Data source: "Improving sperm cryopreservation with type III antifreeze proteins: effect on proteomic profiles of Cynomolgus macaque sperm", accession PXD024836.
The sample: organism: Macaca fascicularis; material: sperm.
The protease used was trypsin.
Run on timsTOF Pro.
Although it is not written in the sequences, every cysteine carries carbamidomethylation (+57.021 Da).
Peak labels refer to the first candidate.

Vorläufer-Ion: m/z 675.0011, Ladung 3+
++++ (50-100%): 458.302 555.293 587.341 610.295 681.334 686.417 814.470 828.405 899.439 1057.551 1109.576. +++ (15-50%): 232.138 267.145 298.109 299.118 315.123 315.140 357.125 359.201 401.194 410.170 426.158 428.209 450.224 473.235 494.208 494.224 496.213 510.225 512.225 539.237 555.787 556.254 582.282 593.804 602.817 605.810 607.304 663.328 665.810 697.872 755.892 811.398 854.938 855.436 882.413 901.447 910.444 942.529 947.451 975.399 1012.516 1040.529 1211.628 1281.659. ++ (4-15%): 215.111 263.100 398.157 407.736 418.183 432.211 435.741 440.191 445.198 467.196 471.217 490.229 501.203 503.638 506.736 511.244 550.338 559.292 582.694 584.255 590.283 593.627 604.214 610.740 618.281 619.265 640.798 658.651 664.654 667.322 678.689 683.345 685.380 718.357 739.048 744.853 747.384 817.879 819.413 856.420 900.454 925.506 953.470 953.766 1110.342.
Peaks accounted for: 315.140 = b2, 359.201 = y3, 428.209 = int(AQDL), 450.224 = y8++, 473.235 = y4, 555.293 = y10++, 605.810 = y11++, 610.295 = y5, 663.328 = y6-H2O, 681.334 = y6, 697.872 = y13++, 819.413 = y15++, 828.405 = y7, 854.938 = y16++, 882.413 = y8-NH3, 899.439 = y8, 910.444 = y17-NH3++, 1012.516 = y9, 1109.576 = y10, 1281.659 = y12
What it could be:
* WQAQDLATPLAFAHNPSR [near certain]
Mods: none
Calculated mass: 2022.0072 Da
Error: -12.7 ppm
Matched intensity: 33%
Bonds covered: 13 of 17
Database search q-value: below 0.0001
Observed mass: 2021.981 Da
Residues the ladder does not order: W1-Q2, Q4-D5, P16-R18